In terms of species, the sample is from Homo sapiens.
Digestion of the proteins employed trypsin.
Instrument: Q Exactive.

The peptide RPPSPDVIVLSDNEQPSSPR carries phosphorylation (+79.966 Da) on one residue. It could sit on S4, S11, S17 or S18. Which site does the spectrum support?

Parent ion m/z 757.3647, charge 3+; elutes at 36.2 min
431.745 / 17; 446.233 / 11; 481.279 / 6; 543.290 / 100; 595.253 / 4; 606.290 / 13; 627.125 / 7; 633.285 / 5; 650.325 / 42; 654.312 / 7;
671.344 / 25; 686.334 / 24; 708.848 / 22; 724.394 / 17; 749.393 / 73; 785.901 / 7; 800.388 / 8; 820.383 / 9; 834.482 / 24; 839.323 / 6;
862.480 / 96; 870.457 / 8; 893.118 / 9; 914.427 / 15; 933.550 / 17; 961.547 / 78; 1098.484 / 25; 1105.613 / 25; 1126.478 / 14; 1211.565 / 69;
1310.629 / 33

Modification site S11, peptide RPPSPDVIVLS[Phospho]DNEQPSSPR. S11, not S17, is consistent with y5 at 543.290, y6 at 671.344 and y8 at 914.427. Putting the modification on S11 matches b7 at 749.393, b8 at 862.480 and b9 at 961.547; putting it on S4 does not. The ion evidence from y5 at 543.290, y6 at 671.344 and y8 at 914.427 matches a modified S11 and not a modification on S18.

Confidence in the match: 0.99
Annotation:
y4 446.233
y5 543.290
y6 671.344
y7 800.388
y8 914.427
b6 650.325
b7 749.393
b8 862.480
b8++ 431.745
b9 961.547
b9++ 481.279
y6-NH3 654.312
y10-H3PO4 1098.484
y11-H3PO4 1211.565
y11-H3PO4++ 606.290
y12-H3PO4 1310.629
a8 834.482
a9 933.550